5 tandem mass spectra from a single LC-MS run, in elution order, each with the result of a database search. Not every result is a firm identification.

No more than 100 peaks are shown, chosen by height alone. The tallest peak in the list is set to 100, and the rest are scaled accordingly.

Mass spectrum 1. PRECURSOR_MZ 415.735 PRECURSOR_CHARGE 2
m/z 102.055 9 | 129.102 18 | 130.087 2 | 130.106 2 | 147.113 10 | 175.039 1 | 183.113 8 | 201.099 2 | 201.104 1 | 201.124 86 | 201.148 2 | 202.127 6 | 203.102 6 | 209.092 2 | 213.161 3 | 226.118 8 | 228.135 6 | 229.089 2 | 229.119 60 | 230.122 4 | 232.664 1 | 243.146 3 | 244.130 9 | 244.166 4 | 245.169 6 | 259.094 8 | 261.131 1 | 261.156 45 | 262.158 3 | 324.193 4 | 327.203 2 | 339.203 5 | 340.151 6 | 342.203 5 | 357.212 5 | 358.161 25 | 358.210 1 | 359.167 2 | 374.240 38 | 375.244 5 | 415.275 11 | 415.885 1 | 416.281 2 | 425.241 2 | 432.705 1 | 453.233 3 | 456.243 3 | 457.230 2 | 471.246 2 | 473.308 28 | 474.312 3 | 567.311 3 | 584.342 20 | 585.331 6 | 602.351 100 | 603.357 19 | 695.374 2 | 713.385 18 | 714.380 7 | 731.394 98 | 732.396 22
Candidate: VEEVLNK (strong, 95%)
Theoretical neutral mass: 829.4545 Da
Bond coverage: 6 of 6
Order not fixed by the main ion series: none
Ions assigned:
- 147.113: y1
- 261.156: y2
- 374.240: y3
- 473.308: y4
- 602.351: y5
- 731.394: y6
- 229.119: b2
- 358.161: b3
- 457.230: b4
- 129.102: y1-H2O
- 130.087: y1-NH3
- 243.146: y2-H2O
- 244.130: y2-NH3
- 357.212: y3-NH3
- 584.342: y5-H2O
- 585.331: y5-NH3
- 713.385: y6-H2O
- 340.151: b3-H2O
- 201.124: a2
- 213.161: internal VL
- 228.135: internal LN
- 259.094: internal EE
- 324.193: internal EVL-H2O
- 327.203: internal VLN
- 342.203: internal EVL
- 456.243: internal EVLN
- 471.246: internal EEVL
- 102.055: immonium E
- 130.106: y1-H2O iso1
- 202.127: a2 iso1
- 230.122: b2 iso1
- 262.158: y2 iso1
- 359.167: b3 iso1
- 375.244: y3 iso1
- 474.312: y4 iso1
- 603.357: y5 iso1
- 732.396: y6 iso1

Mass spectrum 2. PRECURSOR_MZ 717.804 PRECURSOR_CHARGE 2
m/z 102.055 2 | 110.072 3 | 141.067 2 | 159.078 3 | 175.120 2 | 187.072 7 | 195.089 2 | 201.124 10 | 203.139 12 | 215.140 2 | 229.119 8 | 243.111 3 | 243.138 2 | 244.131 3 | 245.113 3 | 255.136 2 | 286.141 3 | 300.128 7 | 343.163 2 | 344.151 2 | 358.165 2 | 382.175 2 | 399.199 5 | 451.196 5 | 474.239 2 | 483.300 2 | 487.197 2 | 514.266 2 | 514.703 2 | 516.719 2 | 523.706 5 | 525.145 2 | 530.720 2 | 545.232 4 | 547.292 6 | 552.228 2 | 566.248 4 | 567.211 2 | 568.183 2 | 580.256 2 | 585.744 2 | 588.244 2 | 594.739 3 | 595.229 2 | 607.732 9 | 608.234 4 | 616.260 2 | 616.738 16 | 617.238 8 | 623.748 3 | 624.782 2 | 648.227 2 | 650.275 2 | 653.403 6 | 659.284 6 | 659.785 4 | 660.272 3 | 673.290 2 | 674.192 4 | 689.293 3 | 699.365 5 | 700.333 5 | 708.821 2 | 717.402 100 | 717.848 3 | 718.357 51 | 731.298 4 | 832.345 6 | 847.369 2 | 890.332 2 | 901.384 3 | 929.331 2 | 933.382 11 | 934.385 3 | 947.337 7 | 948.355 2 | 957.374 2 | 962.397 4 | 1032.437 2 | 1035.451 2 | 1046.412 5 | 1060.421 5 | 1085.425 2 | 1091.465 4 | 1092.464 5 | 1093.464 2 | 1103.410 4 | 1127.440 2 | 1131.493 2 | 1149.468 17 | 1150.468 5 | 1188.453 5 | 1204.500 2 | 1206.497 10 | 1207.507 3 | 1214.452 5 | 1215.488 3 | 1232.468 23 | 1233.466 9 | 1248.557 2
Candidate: not identified

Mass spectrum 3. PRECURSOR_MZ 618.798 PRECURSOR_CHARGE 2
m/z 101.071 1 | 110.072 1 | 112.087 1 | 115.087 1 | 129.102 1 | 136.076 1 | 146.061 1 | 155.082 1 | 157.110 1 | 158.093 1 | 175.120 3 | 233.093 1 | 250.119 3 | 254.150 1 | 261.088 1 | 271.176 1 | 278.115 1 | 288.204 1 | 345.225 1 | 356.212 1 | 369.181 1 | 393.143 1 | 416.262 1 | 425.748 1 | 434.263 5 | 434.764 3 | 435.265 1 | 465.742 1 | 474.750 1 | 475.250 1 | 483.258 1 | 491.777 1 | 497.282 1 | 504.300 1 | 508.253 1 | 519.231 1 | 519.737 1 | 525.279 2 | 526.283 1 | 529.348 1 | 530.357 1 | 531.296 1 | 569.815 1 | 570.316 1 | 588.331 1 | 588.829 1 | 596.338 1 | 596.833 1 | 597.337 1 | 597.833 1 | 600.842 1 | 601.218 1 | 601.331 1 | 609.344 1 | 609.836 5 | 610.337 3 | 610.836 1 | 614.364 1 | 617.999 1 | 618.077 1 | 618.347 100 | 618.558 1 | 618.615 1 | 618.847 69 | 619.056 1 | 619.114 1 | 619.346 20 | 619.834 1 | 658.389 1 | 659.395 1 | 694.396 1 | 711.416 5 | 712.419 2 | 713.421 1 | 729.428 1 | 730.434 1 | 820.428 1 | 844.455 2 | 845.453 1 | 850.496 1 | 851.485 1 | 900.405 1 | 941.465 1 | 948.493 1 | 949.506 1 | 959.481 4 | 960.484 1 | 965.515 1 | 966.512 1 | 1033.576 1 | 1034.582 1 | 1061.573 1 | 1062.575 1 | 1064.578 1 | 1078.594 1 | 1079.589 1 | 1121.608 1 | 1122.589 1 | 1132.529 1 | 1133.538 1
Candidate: NYDDAELAK(ac)R (very strong, 99%)
Theoretical neutral mass: 1235.5782 Da
Bond coverage: 8 of 9
Order not fixed by the main ion series: N1-Y2
Ions assigned:
- 175.120: y1
- 345.225: y2
- 416.262: y3
- 529.348: y4
- 658.389: y5
- 729.428: y6
- 844.455: y7
- 959.481: y8
- 278.115: b2
- 393.143: b3
- 157.110: y1-H2O
- 158.093: y1-NH3
- 711.416: y6-H2O
- 356.212: y6-H2O 2+
- 941.465: y8-H2O
- 261.088: b2-NH3
- 250.119: a2
- 112.087: immonium R-NH3
- 136.076: immonium Y
- 659.395: y5 iso1
- 712.419: y6-H2O iso1
- 713.421: y6-H2O iso2
- 730.434: y6 iso1
- 845.453: y7 iso1
- 960.484: y8 iso1

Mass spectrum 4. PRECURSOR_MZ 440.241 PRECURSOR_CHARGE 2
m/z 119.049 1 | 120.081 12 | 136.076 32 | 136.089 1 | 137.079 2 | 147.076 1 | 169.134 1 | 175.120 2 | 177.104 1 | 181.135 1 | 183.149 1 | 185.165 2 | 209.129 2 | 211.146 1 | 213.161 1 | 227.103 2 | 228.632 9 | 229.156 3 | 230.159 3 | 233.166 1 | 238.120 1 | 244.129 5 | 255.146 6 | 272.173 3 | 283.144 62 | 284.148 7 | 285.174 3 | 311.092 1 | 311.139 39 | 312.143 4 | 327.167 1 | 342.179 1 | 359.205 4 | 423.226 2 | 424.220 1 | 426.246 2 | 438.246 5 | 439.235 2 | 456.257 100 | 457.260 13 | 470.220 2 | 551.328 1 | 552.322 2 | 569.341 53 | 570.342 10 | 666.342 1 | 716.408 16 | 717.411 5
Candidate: YFLPSPR (very strong, 98%)
Theoretical neutral mass: 878.4650 Da
Bond coverage: 6 of 6
Order not fixed by the main ion series: none
Ions assigned:
- 175.120: y1
- 272.173: y2
- 359.205: y3
- 456.257: y4
- 228.632: y4 2+
- 569.341: y5
- 285.174: y5 2+
- 716.408: y6
- 311.139: b2
- 424.220: b3
- 255.146: y2-NH3
- 342.179: y3-NH3
- 438.246: y4-H2O
- 551.328: y5-H2O
- 283.144: a2
- 183.149: internal LP-CO
- 211.146: internal LP
- 120.081: immonium F
- 136.076: immonium Y
- 137.079: immonium Y iso1
- 284.148: a2 iso1
- 312.143: b2 iso1
- 457.260: y4 iso1
- 570.342: y5 iso1
- 717.411: y6 iso1

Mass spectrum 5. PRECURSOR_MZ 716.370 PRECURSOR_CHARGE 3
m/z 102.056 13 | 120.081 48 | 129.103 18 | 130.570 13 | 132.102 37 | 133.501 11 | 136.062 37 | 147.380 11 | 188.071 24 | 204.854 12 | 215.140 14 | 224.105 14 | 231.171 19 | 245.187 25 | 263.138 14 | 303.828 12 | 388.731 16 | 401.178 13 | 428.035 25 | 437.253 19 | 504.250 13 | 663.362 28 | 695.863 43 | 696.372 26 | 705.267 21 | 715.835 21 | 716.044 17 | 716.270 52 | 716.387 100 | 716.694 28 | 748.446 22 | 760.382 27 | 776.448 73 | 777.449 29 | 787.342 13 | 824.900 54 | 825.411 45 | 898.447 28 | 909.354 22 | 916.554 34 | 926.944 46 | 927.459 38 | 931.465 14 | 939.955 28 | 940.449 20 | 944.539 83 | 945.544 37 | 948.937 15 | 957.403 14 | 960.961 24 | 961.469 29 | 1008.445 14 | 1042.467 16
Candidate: unidentified

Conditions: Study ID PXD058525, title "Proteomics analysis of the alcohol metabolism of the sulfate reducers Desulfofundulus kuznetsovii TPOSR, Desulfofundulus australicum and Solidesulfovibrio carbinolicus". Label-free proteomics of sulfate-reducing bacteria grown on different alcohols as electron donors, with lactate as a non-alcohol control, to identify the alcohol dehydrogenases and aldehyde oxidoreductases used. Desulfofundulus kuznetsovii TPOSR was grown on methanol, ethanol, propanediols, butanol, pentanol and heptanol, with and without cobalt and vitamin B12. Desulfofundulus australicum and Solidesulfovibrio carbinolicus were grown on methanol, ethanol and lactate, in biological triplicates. Digestion protease: trypsin. These are HCD spectra acquired on Orbitrap Exploris 480.